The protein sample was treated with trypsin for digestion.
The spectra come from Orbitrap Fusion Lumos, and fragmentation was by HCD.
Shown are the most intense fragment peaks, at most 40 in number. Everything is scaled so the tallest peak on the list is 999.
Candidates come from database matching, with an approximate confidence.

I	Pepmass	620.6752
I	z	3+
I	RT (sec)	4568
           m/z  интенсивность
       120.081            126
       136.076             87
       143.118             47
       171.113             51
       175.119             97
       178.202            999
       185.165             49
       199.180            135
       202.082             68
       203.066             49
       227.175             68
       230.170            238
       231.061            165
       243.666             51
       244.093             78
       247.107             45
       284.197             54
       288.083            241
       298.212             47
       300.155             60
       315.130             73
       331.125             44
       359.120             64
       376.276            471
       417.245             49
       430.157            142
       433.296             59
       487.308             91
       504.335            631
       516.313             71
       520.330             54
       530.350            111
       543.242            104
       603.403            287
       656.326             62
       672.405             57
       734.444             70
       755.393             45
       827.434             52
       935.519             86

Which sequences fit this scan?
1. DDGAAILVAVSNMVQK(tmt) [99%]

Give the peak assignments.
143.12: internal VA-28, 171.11: internal VA, 199.18: internal IL-28, 202.08: internal SN, 203.07: a2, 227.18: internal IL, 230.17: tag ion, 231.06: b2, 244.09: internal DGA, 284.20: internal LVA, 288.08: b3, 298.21: internal AIL, 315.13: internal DGAA, 331.13: a4, 359.12: b4, 376.28: y1, 430.16: b5, 487.31: y2-17, 504.34: y2, 543.24: b6, 603.40: y3, 656.33: b7, 734.44: y4, 755.39: b8, 935.52: y6

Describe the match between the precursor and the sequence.
Referenced to the computed m/z of 620.6748, the error is +0.7 ppm.

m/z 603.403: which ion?
The peak at m/z 603.403 belongs to y3, i.e. the last 3 residues (VQK), charge 1+.

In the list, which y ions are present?
y1, y2, y3, y4 and y6.